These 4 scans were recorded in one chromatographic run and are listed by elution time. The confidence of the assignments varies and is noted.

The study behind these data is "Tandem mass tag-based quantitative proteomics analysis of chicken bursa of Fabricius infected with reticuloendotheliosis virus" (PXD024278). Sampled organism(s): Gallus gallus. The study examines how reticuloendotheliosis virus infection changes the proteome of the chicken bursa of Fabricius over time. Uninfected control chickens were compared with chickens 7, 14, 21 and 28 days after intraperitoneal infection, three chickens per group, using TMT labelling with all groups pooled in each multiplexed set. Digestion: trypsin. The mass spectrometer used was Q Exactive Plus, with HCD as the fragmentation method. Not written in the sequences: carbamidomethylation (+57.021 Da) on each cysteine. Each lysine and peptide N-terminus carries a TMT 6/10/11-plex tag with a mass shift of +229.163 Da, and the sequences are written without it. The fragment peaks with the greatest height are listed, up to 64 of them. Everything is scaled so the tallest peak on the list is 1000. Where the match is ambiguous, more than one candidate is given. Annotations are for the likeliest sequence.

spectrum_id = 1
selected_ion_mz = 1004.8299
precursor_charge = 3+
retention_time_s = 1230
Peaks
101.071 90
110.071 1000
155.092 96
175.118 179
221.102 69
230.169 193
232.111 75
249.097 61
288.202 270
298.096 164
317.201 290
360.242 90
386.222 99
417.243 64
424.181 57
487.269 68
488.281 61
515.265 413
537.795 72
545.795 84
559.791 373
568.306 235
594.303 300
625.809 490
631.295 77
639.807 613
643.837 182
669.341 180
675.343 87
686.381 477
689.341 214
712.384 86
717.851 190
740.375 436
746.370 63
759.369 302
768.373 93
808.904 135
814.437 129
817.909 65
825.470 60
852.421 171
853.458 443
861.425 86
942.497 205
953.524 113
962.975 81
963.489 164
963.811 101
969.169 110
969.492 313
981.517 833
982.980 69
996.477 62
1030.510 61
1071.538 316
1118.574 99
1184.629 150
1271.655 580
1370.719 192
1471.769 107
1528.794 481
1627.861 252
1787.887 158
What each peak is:
m/z 110.071: imm(H)
m/z 1271.655: y11+
m/z 1528.794: y14+
m/z 686.381: y6+
m/z 1071.538: y9+
m/z 317.201: b1+
m/z 288.202: y2+
m/z 1627.861: y15+
m/z 942.497: y8+
m/z 230.169: cleaved tag
m/z 1370.719: y12+
m/z 175.118: y1+
m/z 1787.887: y16+
m/z 1184.629: y10+
m/z 814.437: y7+
m/z 1471.769: y13+
m/z 101.071: imm(Q)
m/z 962.975: y17++
m/z 417.243: y3+
m/z 488.281: y4+
Rank 1: SCEP[Oxidation]GALQHCVGTVSIEQQPTAELR
Probability correct: 0.65
Neutral mass: 3011.468 Da

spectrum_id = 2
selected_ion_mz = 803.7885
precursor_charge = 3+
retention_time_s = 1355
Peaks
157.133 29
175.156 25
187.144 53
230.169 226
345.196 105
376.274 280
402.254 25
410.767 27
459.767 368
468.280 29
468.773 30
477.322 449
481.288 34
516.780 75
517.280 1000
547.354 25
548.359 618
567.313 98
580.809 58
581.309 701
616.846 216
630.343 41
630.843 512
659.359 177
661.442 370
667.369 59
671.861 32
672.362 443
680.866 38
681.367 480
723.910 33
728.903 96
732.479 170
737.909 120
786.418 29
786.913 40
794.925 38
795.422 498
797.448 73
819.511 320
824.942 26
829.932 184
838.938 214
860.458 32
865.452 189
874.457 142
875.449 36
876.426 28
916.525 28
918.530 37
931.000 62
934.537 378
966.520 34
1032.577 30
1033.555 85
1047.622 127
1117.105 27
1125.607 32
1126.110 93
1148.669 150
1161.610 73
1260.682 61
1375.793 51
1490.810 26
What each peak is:
m/z 517.280: b5++
m/z 581.309: b6++
m/z 548.359: y3+
m/z 630.843: b7++
m/z 795.422: b10++
m/z 681.367: b8++
m/z 477.322: y2+
m/z 672.362: b8-H2O++
m/z 934.537: y7+
m/z 661.442: y4+
m/z 459.767: b4++
m/z 819.511: y6+
m/z 376.274: y1+
m/z 230.169: cleaved tag
m/z 838.938: b11++
m/z 865.452: b12-H2O++
m/z 829.932: b11-H2O++
m/z 732.479: y5+
m/z 1148.669: y9+
m/z 874.457: b12++
m/z 1047.622: y8+
m/z 737.909: b9++
m/z 345.196: b1+
m/z 728.903: b9-H2O++
m/z 1033.555: b5+
m/z 797.448: precursor-H2O+++
m/z 1161.610: b6+
m/z 931.000: b13++
m/z 1260.682: b7+
m/z 1375.793: y11+
m/z 786.913: b10-NH3++
m/z 918.530: b4+
m/z 966.520: b14++
m/z 1032.577: y15++
m/z 786.418: b10-H2O++
m/z 916.525: y7-H2O+
m/z 1490.810: y12+
m/z 402.254: b3++
Rank 1: DKTDDQVTIDSALATK with an M+1 precursor
Probability correct: 0.99
Modifications: only the fixed ones
Elemental formula: C95[13C]12H181N22[15N]3O36
Matched intensity: 86%
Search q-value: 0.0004
Neutral mass: 2408.344 Da (M+1 peak)

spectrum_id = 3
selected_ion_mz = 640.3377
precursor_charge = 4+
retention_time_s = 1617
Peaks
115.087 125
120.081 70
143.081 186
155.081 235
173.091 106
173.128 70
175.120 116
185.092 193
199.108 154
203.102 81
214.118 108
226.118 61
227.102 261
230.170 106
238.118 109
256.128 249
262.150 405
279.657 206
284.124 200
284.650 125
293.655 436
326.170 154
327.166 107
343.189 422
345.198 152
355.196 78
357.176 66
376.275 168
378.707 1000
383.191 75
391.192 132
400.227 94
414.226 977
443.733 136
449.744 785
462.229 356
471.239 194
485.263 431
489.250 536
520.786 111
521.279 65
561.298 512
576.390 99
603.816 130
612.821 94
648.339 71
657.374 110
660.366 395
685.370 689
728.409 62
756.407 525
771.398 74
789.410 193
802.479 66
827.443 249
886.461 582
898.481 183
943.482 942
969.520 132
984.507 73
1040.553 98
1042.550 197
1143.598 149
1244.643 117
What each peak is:
m/z 943.482: y9+
m/z 685.370: b5+
m/z 886.461: y8+
m/z 489.250: b3+
m/z 756.407: b6+
m/z 561.298: y5+
m/z 262.150: y2+
m/z 660.366: y6+
m/z 462.229: y4+
m/z 227.102: int PE
m/z 827.443: b7+
m/z 155.081: int GP
m/z 284.124: int GPE
m/z 1042.550: y10+
m/z 471.239: b3-H2O+
m/z 185.092: int SP
m/z 789.410: y7+
m/z 143.081: int AA
m/z 898.481: b8+
m/z 199.108: int PE-CO
m/z 326.170: int PEV
m/z 345.198: b1+
m/z 1143.598: y11+
m/z 443.733: y8++
m/z 969.520: b9+
m/z 391.192: y3+
m/z 115.087: int AA-CO
m/z 1244.643: y12+
m/z 175.120: y1+
m/z 657.374: a5+
m/z 214.118: int AAA
m/z 173.091: int AT
m/z 230.170: cleaved tag
m/z 1040.553: b10+
m/z 203.102: int TT
m/z 355.196: int SPVA
m/z 383.191: int VGPE
m/z 771.398: y7-H2O+
m/z 728.409: a6+
Rank 1: N[Deamidated]GSPVAAAAATTATTVGPEVVAESR with an M+1 precursor
Probability correct: 0.90
Modifications: deamidation on N1
Elemental formula: C105[13C]4H182N29[15N]O40
Matched intensity: 60%
Neutral mass: 2557.322 Da (M+1 peak)

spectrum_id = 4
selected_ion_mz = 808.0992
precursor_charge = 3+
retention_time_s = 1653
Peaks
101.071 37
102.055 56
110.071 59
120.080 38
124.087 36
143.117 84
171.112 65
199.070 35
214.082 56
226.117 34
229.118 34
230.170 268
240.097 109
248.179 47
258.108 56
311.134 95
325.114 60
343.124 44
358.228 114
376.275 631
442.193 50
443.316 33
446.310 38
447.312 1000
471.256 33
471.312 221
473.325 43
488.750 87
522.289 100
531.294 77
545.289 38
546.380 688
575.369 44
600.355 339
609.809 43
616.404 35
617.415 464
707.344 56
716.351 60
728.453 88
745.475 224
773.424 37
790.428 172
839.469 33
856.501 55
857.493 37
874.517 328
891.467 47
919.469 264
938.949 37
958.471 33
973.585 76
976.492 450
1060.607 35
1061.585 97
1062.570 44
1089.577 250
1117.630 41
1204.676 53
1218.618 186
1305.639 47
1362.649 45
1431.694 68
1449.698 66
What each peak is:
m/z 447.312: y2+
m/z 546.380: y3+
m/z 376.275: y1+
m/z 617.415: y4+
m/z 976.492: b7+
m/z 600.355: b4+
m/z 874.517: y6+
m/z 230.170: cleaved tag
m/z 919.469: b6+
m/z 1089.577: b8+
m/z 745.475: y5+
m/z 471.312: b3+
m/z 1218.618: b9+
m/z 790.428: b5+
m/z 358.228: b2+
m/z 240.097: int EQ-H2O
m/z 1061.585: a8+
m/z 728.453: y5-NH3+
m/z 143.117: int GI-CO
m/z 973.585: y7+
m/z 1431.694: b12-H2O+
m/z 1449.698: b12+
m/z 171.112: int GI
m/z 102.055: imm(E)
m/z 258.108: int EQ
m/z 856.501: y6-H2O+
m/z 1204.676: y10+
m/z 1305.639: b10+
m/z 1117.630: y9+
m/z 857.493: y6-NH3+
m/z 101.071: imm(Q)
m/z 229.118: int VE
m/z 443.316: a3+
Rank 1: GAIEW[Trp->Kynurenin]EGIESGSVEQAVAK
Probability correct: 0.90
Modifications: oxidation to kynurenine on W5
Elemental formula: C100[13C]8H174N24[15N]2O36
Matched intensity: 82%
Neutral mass: 2421.276 Da